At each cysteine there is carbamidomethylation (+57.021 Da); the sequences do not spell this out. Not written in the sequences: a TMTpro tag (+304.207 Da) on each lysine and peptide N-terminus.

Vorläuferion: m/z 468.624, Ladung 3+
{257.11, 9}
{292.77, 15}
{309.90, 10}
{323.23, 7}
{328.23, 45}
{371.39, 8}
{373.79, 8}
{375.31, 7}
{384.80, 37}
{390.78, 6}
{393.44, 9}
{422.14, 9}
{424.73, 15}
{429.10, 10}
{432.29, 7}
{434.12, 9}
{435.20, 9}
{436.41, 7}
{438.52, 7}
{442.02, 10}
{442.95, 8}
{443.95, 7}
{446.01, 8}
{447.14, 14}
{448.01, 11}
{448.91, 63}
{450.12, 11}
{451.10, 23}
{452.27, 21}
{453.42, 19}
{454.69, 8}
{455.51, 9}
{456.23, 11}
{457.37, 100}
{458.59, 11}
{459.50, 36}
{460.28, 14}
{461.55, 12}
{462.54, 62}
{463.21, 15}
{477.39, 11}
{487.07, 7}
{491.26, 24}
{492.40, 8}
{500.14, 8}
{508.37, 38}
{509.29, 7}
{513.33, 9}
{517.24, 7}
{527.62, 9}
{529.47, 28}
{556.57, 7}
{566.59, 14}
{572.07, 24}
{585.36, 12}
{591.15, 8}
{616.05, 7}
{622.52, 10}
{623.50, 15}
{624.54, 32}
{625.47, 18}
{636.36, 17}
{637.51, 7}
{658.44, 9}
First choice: AHAALQGK, secure
Calculated mass: 1402.8542 Da
Matched intensity: 33%
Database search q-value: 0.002
Organism: Homo sapiens
Order taken from the database: A1-H2
Identified fragments: 451.10 is y(1); 508.37 is y(2); 636.36 is y(3); 375.31 is y(4)²⁺; 513.33 is b(2); 292.77 is b(3)²⁺; 328.23 is b(4)²⁺; 384.80 is b(5)²⁺; 448.91 is b(6)²⁺; 477.39 is b(7)²⁺; 462.54 is p-H2O³⁺; 509.29 is y(2)+i; 637.51 is y(3)+i

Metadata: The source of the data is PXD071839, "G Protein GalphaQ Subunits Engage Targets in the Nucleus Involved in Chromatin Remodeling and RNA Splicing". The sample originates from Homo sapiens. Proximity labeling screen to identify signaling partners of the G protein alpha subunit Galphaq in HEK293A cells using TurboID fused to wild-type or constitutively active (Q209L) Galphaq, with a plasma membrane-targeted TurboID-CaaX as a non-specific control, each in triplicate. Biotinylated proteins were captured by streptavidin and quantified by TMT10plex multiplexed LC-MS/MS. Experimental condition: strain: HEK293A; material: cells; extract: streptavidin pulldown of biotinylated proteins; multiplexed conditions: Galphaq(Q209L)-TurboID, Galphaq(wild type)-TurboID, TurboID-CaaX control. Digestion: trypsin. The measurements used Orbitrap Fusion as the mass spectrometer and CID for fragmentation. Fragment m/z values are accurate only to about 0.5.